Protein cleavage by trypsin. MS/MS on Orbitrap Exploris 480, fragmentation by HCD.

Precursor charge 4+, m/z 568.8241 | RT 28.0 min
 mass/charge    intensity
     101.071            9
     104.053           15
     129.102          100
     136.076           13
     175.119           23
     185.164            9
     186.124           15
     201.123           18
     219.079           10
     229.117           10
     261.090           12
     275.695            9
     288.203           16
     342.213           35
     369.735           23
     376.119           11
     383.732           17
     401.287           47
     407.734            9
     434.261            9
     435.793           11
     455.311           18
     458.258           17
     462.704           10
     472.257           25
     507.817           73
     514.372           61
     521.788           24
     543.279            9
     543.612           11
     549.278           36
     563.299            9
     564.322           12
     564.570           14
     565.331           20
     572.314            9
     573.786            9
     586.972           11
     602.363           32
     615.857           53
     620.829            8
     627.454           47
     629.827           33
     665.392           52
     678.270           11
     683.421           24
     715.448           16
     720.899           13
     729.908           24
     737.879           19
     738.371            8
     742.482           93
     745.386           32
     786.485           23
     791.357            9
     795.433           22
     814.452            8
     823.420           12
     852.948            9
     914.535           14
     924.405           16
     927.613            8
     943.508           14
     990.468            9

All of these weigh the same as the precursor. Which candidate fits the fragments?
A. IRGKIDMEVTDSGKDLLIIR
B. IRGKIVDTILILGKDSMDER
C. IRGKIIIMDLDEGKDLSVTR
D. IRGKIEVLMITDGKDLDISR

IRGKIDMEVTDSGKDLLIIR, labeled A. How many b and y ions does each candidate match? 27 for A, 3 for B, 3 for C and 3 for D.

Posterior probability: 0.99
Assigned peaks:
104.053,Imm-M
175.119,y1
186.124,int. GK
201.123,int. VT
229.117,int. ID
261.090,int. ME
275.695,b5-H2O(2+)
288.203,y2
342.213,b6(2+)
376.119,int. DME
401.287,y3
407.734,b7(2+)
435.793,y7(2+)
455.311,b4
472.257,b8(2+)
507.817,y9(2+)
514.372,y4
521.788,b9(2+)
549.278,b15(3+)
564.322,p-H2O(4+)
564.570,p-NH3(4+)
565.331,y10(2+)
572.314,b10(2+)
586.972,b16(3+)
615.857,y11(2+)
620.829,b11-H2O(2+)
627.454,y5
629.827,b11(2+)
665.392,y12(2+)
683.421,b6
720.899,y13-H2O(2+)
729.908,y13(2+)
742.482,y6
795.433,y14(2+)
814.452,b7
823.420,b15(2+)
852.948,y15(2+)
943.508,b8
Further peaks fit a co-eluting peptide: SKDMESIQAIADRIK (3+), giving y5 602.363, y6 715.448, y7 786.485, b7 791.357